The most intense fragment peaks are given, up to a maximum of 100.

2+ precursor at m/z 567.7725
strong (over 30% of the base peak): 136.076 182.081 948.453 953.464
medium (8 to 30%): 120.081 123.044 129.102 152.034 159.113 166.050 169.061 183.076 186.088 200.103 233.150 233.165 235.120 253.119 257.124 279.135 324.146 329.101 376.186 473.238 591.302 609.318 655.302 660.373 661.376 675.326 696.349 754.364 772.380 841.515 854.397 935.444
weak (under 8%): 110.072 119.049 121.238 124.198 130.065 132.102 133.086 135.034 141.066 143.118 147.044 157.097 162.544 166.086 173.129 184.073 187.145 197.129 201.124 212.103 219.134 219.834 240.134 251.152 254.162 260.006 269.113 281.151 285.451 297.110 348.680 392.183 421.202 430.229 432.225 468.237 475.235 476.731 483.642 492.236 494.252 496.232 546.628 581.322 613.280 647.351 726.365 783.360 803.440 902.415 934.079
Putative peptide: AQYPHWAVY
Confidence: 99%
Other possibilities: -
Modified residues: none; Theoretical neutral mass: 1133.5294 Da; Precursor error: +0.9 ppm; Species: Homo sapiens; Neutral mass: 1133.530 Da; Order not shown by the fragments: A1-Q2, H5-W6
Explained peaks: 110.072 = imm(H), 136.076 = imm(Y), 182.081 = y1+, 183.076 = b2-NH3+, 200.103 = b2+, 281.151 = y2+, 392.183 = b6++, 421.202 = internal PHW, 492.236 = internal PHWA, 494.252 = internal HWAV, 591.302 = internal PHWAV, 675.326 = y5+, 772.380 = y6+, 783.360 = b6+, 854.397 = b7+, 935.444 = y7+, 953.464 = b8+

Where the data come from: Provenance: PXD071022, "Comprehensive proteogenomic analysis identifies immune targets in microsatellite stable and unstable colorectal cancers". The material is from Homo sapiens. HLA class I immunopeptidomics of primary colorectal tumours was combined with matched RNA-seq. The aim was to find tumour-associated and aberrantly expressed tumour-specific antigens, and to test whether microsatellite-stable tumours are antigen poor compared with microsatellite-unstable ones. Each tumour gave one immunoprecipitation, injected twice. A protease was not used on the sample before the peptides were measured. Recorded on Orbitrap Ascend.